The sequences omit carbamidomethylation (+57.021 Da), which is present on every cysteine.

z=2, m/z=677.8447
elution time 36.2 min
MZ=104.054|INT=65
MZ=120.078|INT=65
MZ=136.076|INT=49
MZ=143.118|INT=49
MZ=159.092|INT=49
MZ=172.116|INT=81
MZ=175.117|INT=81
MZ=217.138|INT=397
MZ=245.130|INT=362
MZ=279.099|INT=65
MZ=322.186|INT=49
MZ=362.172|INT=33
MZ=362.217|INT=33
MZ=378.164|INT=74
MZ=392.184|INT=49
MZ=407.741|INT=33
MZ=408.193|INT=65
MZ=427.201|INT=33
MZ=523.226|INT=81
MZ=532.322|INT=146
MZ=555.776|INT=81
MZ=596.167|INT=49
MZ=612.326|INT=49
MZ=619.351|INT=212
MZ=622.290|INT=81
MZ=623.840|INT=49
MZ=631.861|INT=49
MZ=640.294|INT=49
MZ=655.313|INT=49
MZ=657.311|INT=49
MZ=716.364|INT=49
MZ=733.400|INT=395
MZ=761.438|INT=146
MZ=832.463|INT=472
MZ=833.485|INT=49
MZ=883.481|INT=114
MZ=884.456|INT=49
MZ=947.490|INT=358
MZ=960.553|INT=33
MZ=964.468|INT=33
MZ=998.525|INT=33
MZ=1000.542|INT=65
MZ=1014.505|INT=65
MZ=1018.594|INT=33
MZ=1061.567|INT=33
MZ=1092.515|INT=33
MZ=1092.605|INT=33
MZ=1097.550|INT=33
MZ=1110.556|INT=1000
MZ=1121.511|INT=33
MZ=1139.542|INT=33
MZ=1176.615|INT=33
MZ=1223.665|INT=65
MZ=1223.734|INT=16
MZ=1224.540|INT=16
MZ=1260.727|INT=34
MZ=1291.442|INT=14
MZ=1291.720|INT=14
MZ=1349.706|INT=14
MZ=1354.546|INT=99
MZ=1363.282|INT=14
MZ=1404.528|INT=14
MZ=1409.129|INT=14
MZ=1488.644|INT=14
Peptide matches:
1) MIYDVNSPLFR [almost certain, 99%]
Calculated mass: 1353.6751 Da; Precursor mass error: -0.2 ppm; Explained intensity: 70%; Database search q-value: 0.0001; Observed mass: 1353.675 Da; Residues the ladder does not order: P8-L9
Interpreted peaks: 104.054 [immonium M]; 120.078 [immonium F]; 136.076 [immonium Y]; 175.117 [y1]; 217.138 [a2]; 245.130 [b2]; 279.099 [internal-YD]; 322.186 [y2]; 378.164 [internal-YDV]; 408.193 [b3]; 523.226 [b4]; 532.322 [y4]; 555.776 [y9++]; 612.326 [y10++]; 619.351 [y5]; 622.290 [b5]; 716.364 [y6-NH3]; 733.400 [y6]; 832.463 [y7]; 947.490 [y8]; 1110.556 [y9]

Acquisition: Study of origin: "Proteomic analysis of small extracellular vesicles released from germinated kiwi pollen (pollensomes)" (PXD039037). Sample: Actinidia chinensis. The sample: material: extracellular vesicles from pollen; treatment: germinated pollen; medium: germination medium (10% sucrose, boric acid, calcium nitrate). The peptides come from proteins digested with trypsin. MS used: TripleTOF 6600.